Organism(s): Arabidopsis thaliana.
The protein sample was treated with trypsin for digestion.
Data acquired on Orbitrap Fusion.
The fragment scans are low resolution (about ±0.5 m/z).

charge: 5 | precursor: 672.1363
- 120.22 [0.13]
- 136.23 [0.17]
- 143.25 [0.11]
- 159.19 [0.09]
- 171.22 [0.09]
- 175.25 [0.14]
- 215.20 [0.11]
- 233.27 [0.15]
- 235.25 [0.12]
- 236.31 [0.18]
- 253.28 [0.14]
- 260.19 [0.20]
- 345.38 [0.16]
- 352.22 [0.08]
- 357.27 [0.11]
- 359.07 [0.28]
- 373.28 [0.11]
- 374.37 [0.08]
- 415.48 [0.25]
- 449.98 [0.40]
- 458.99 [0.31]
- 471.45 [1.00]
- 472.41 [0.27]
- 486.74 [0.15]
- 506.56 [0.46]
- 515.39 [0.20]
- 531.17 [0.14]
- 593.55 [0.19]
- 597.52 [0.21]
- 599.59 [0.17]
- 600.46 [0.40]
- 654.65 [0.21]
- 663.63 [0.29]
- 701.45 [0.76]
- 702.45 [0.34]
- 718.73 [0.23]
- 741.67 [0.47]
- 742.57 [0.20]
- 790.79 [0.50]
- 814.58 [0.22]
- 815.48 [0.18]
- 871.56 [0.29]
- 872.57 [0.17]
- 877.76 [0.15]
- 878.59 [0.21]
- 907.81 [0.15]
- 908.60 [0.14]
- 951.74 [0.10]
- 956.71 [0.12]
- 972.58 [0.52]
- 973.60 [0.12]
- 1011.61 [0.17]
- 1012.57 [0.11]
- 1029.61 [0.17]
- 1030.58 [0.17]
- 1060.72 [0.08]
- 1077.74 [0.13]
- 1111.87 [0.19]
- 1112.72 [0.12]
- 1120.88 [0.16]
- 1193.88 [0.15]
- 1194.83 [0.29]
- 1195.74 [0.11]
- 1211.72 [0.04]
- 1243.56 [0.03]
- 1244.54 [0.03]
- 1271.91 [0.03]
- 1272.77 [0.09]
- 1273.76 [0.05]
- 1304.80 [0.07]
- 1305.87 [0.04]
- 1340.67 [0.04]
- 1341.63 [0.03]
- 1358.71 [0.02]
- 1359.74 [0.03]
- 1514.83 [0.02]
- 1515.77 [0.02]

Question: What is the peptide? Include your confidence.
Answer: DHVLNHLSIPAAC(+57.02)FTHPEISM(+15.99)VGLTEPQAR
Reliability: very strong

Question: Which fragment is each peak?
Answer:
120.22: Imm-F
175.25: y1
233.27: b4^2
235.25: b2-H2O
236.31: y4^2
253.28: b2
352.22: b3
357.27: y3-NH3
359.07: b6^2
374.37: y3
415.48: b7^2
458.99: b8^2
471.45: y4
472.41: y4 13C
515.39: b9^2
599.59: b11^2
600.46: y5
701.45: y6
702.45: y6 13C
718.73: b19^3
814.58: y7
871.56: y8
872.57: y8 13C
907.81: b16^2
1011.61: b9-H2O or b18-H2O^2
1029.61: b9
1111.87: b20-H2O^2
1120.88: b20^2
1243.56: b22^2

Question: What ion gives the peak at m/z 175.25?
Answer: The ion observed at m/z 175.25 is y1. It represents the last residue (R), charge 1+.